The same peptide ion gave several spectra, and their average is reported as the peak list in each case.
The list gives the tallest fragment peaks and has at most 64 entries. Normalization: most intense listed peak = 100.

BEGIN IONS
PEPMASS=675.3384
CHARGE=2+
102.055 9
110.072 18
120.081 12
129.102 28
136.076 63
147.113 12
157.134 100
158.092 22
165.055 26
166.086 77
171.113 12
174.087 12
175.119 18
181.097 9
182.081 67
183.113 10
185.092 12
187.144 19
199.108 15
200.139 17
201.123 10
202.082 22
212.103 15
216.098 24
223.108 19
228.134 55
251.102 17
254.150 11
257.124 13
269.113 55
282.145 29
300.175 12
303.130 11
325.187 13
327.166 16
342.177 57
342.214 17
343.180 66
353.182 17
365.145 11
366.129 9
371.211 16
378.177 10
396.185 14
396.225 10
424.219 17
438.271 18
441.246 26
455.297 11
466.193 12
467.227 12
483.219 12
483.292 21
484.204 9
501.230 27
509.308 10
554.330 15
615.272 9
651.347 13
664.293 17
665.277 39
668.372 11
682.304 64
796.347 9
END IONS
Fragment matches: a2 157.13; y1 182.08; y6 682.30; imm(Y) 136.08; y2 269.11; y6-NH3 665.28; b3-NH3 282.15; internal-PTTNS 501.23; b5 483.29; y2-H2O 251.10; y6-H2O 664.29; b4-NH3 353.18; b6 554.33; b7-NH3 651.35; y4-H2O 466.19; y3-H2O 365.15; internal-TNS 303.13; a5 455.30; b7 668.37; internal-LANP 396.23; y7 796.35; y4 484.20; y3-NH3 366.13
Matches:
1. AINALANPTTNSY | near certain, 99%
Formula: C58H92N16O21; Monoisotopic mass: 1348.6623 Da; Explained intensity: 44%; Taxon: Escherichia coli; Residues whose order the peaks leave open: A1-L5, P8-T9, T10-N11

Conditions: The analysed material came from Escherichia coli. The experiment used HCD for fragmentation.